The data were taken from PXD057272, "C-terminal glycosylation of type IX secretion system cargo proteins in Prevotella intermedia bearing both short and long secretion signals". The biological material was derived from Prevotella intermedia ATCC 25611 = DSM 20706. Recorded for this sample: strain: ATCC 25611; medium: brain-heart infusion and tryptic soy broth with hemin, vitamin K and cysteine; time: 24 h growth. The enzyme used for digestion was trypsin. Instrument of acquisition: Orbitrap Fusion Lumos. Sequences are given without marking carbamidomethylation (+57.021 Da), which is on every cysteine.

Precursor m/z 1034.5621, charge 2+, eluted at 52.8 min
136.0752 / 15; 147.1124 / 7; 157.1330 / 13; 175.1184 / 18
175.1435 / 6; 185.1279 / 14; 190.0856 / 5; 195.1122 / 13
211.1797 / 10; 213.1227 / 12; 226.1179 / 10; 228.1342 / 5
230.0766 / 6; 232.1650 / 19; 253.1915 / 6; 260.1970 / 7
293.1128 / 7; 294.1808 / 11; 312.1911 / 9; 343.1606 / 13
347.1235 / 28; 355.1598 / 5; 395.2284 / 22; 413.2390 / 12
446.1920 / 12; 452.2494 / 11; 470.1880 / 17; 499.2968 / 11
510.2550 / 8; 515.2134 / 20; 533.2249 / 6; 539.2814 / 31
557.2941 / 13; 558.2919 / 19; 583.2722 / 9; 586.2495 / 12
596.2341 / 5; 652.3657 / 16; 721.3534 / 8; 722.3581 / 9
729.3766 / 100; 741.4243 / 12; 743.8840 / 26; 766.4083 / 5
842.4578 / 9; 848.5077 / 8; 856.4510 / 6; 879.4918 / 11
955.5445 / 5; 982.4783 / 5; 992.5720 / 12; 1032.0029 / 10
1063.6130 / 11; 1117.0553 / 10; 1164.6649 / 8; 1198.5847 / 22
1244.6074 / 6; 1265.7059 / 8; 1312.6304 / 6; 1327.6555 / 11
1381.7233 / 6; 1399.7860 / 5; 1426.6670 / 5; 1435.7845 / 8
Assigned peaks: 147.1124 -> y1 +K; 260.1970 -> y2 +L; 729.3766 -> y6; 842.4578 -> y7 +I; 955.5445 -> y8 +L; 213.1227 -> b2 +(+26.02)-VS; 312.1911 -> b3 +V; 413.2390 -> b4 +T; 557.2941 -> b6 +GS; 1381.7233 -> y12-NH3; 195.1122 -> b2-H2O; 294.1808 -> b3-H2O; 395.2284 -> b4-H2O; 452.2494 -> b5-H2O; 539.2814 -> b6-H2O; 652.3657 -> b7-H2O; 982.4783 -> b10-H2O; 185.1279 -> a2; 355.1598 -> PQE internal; 470.1880 -> PQED internal; 583.2722 -> PQEDL internal
Peptide candidates:
- (+26.02)-VSVTGSIQSDILIPQEDLK (85%)
PTMs: an acetaldehyde adduct on the N-terminus
Precursor mass error: -0.1 ppm
Backbone bonds with an ion: 9 of 18
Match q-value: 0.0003
Order not fixed by the main ion series: V1-S2, G5-S6, I7-I11, P14-D17